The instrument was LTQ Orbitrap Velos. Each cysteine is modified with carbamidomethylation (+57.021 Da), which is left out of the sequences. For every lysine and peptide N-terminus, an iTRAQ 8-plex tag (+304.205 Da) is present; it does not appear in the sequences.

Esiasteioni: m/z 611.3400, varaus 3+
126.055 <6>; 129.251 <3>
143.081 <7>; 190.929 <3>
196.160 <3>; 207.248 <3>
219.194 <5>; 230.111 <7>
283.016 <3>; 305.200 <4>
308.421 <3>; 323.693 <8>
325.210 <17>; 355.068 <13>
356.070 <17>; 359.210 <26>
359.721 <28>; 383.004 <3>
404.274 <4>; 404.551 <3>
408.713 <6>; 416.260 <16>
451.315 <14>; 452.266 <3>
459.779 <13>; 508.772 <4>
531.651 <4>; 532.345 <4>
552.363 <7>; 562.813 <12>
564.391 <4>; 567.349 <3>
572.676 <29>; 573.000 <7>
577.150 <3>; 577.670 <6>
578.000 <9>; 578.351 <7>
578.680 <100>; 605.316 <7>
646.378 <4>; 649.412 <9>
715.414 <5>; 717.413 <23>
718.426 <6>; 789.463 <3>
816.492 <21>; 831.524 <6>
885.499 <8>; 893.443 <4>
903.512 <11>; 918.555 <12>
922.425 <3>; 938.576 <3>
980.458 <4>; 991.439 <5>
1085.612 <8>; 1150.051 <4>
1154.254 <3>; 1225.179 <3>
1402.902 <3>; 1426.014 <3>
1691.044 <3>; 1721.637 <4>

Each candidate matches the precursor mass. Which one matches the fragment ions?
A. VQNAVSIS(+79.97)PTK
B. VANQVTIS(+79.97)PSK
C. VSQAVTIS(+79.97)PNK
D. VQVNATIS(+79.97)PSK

Best fit: A
b and y ions that find a matching peak: 12 for A, 5 for B, 3 for C and 5 for D.

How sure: near certain
Annotated peaks:
| m/z | ion |
|---|---|
| 578.680 | p-H3PO4(3+) |
| 359.721 | y4-H3PO4(2+) |
| 717.413 | b4 |
| 816.492 | b5 |
| 325.210 | y3(2+) |
| 416.260 | y5-H3PO4(2+) |
| 451.315 | y1 |
| 459.779 | y6-H3PO4(2+) |
| 918.555 | y6-H3PO4 |
| 903.512 | b6 |
| 649.412 | y3 |
| 1085.612 | b8-H3PO4 |
| 885.499 | b6-H2O |
| 552.363 | y2 |
| 718.426 | y4-H3PO4 |
| 831.524 | y5-H3PO4 |
| 408.713 | y4(2+) |
| 404.274 | b1 |
| 646.378 | b3 |
| 508.772 | y6(2+) |
| 532.345 | b2 |